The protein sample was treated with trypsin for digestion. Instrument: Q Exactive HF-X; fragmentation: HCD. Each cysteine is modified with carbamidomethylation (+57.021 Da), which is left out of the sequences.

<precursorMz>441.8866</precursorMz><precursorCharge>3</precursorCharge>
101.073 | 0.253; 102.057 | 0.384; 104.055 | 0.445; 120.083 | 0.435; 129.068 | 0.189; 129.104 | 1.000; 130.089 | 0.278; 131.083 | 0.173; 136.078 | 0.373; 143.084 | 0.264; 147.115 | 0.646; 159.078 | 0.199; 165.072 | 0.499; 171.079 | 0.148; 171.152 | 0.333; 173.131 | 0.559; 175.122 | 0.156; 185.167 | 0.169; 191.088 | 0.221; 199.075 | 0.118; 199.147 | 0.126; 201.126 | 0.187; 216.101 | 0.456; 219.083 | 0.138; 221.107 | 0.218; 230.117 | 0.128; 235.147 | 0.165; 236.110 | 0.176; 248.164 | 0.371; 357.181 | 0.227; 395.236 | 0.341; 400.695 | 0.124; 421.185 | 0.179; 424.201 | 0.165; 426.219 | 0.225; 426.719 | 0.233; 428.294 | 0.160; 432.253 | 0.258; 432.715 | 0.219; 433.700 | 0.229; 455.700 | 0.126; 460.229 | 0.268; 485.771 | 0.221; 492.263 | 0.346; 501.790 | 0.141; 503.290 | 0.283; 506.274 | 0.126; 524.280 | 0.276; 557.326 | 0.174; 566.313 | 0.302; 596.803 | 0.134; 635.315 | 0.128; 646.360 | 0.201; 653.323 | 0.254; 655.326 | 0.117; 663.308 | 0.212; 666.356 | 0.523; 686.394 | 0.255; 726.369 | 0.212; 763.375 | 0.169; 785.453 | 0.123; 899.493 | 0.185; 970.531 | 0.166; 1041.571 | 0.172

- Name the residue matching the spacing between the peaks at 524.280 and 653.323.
  Here the gap is 129.043, a match for glutamate (E) with its residue mass of 129.043.

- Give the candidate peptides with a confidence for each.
  MKEAPNEEFTK
Estimated confidence: 0.99

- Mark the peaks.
  y1 +K at 147.12 | y2 +T at 248.16 | y3 +F at 395.24 | y4 +E at 524.28 | y5 +E at 653.32 | y7(2+) +PN at 432.72 | y10(2+) +KEA at 596.80 | b4 at 460.23 | y1-H2O at 129.10 | y1-NH3 at 130.09 | y4-H2O at 506.27 | y5-H2O at 635.32 | y7-NH3(2+) at 424.20 | imm(E) at 102.06 | imm(M) at 104.06 | imm(F) at 120.08

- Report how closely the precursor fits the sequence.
  The calculated m/z comes out at 441.8798, for an error of +15.3 ppm.

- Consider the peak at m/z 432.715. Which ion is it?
  The signal at m/z 432.715 is annotated y7(2+): the last 7 residues (PNEEFTK), charge 2+.

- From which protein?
  UvrABC system protein C (uvrC, A0A1D2JQY3, Brochothrix thermosphacta), residues 563 to 573.

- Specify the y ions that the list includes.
  y1, y2, y3, y4, y5, y7 and y10.